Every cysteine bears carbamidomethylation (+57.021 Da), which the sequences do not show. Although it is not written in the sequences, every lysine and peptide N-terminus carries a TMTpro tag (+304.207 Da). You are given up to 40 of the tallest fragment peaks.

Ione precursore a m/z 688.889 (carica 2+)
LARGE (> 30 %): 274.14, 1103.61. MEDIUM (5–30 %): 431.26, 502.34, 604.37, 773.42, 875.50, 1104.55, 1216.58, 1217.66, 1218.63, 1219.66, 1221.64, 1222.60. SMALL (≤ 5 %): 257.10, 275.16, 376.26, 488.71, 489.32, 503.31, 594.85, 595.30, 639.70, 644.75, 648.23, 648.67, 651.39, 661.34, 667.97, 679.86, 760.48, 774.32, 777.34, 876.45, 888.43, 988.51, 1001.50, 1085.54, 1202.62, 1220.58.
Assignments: y2 at 274.14, b1 at 376.26, b2 at 489.32, y4 at 502.34, y4+i at 503.31, b3 at 604.37, precursor-H2O^2 at 679.86, b5 at 760.48, y7 at 773.42, y7+i at 774.32, b6 at 875.50, b6+i at 876.45, y8 at 888.43, b7 at 988.51, y9 at 1001.50, b8 at 1103.61, b8+i at 1104.55, b9 at 1202.62
Proposed sequence: ALDGVDLDVR
Posterior probability: 99%
Modified residues: only the fixed ones
Theoretical neutral mass: 1375.7632 Da
Backbone bonds with an ion: 8 of 9
Precursor neutral mass: 1375.763 Da

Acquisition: Source organism: Streptomyces formicae. The proteins had been digested by trypsin. Fragmentation was carried out by CID, with Orbitrap Eclipse as the instrument. MS2 resolution: low (0.5 m/z tolerance).